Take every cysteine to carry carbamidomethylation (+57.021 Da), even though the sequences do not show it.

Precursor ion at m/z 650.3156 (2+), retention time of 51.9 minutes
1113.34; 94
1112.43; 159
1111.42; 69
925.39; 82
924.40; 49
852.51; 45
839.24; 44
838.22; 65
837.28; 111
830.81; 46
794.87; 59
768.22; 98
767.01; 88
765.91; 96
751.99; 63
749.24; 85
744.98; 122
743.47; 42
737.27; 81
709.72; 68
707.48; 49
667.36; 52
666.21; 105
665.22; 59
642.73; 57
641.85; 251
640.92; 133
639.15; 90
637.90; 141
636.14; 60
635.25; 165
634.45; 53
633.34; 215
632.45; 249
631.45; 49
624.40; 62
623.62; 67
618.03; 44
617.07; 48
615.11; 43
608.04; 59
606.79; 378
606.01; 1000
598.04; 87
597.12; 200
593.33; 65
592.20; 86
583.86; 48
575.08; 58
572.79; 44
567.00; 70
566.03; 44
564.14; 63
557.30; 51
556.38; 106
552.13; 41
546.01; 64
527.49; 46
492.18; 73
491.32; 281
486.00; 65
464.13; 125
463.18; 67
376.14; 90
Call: FVESTANSFQVA (confidence 99%)
Molecular formula: C58H86N14O20
Calculated monoisotopic mass: 1298.6143 Da
Cleavages seen: 7 of 11
Order not fixed by the main ion series: F1-E3, F9-Q10, V11-A12
Matched peaks:
1113.34; 94 = none
1112.43; 159 = none
1111.42; 69 = b10
925.39; 82 = none
924.40; 49 = y9
852.51; 45 = none
839.24; 44 = none
838.22; 65 = y8 13C
837.28; 111 = y8
830.81; 46 = none
794.87; 59 = none
768.22; 98 = none
767.01; 88 = none
765.91; 96 = none
751.99; 63 = none
749.24; 85 = b7
744.98; 122 = none
743.47; 42 = none
737.27; 81 = none
709.72; 68 = none
707.48; 49 = none
667.36; 52 = none
666.21; 105 = none
665.22; 59 = y6
642.73; 57 = none
641.85; 251 = none
640.92; 133 = none
639.15; 90 = none
637.90; 141 = none
636.14; 60 = b6 13C
635.25; 165 = b6
634.45; 53 = none
633.34; 215 = none
632.45; 249 = none
631.45; 49 = none
624.40; 62 = none
623.62; 67 = none
618.03; 44 = none
617.07; 48 = none
615.11; 43 = none
608.04; 59 = none
606.79; 378 = none
606.01; 1000 = none
598.04; 87 = none
597.12; 200 = none
593.33; 65 = none
592.20; 86 = none
583.86; 48 = none
575.08; 58 = none
572.79; 44 = none
567.00; 70 = none
566.03; 44 = none
564.14; 63 = b5
557.30; 51 = none
556.38; 106 = none
552.13; 41 = none
546.01; 64 = none
527.49; 46 = none
492.18; 73 = none
491.32; 281 = none
486.00; 65 = none
464.13; 125 = y4
463.18; 67 = b4
376.14; 90 = b3

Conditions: enzyme=trypsin. Fragmentation by CID. Fragments were measured at unit resolution, so match them within 0.5 m/z.